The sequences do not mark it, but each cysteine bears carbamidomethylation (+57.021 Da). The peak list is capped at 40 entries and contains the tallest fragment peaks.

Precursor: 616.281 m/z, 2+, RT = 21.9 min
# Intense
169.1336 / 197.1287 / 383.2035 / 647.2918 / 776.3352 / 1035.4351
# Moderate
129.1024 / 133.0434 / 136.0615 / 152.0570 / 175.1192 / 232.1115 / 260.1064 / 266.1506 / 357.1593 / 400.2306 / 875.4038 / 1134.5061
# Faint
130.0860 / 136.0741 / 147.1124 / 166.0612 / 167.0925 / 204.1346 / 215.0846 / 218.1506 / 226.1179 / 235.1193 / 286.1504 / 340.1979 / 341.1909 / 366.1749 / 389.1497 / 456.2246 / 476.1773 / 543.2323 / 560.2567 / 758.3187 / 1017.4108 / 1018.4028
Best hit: PVCVESCPQR, near certain, 99%
Modifications: only the fixed ones | Monoisotopic mass: 1230.5485 Da | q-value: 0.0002 | Protein: Anaerobic dimethyl sulfoxide reductase chain B (dmsB, B4EZ03) | Observed mass: 1230.547 Da
Annotated peaks: y1+ 175.1192, y3+ 400.2306, y4+ 560.2567, y5+ 647.2918, y6+ 776.3352, y7+ 875.4038, y8+ 1035.4351, y9+ 1134.5061, b2+ 197.1287, b3+ 357.1593, b4+ 456.2246, y2-NH3+ 286.1504, y3-NH3+ 383.2035, y4-NH3+ 543.2323, y6-H2O+ 758.3187, y8-NH3+ 1018.4028, a2+ 169.1336, int. PQ 226.1179, int. VC-CO 232.1115, int. VC 260.1064, int. CVE 389.1497, immonium C(cam) 133.0434

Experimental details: Species listed for the study: Candida albicans and Proteus mirabilis HI4320. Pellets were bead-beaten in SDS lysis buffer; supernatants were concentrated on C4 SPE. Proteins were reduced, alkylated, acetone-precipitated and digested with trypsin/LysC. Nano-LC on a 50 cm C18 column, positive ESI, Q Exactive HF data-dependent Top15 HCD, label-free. The sample: strain: HI4320; medium: KBM cell culture medium; treatment: none (unconditioned medium); time: 5 h. The digestion used trypsin. Tandem mass spectra were obtained on Q Exactive HF.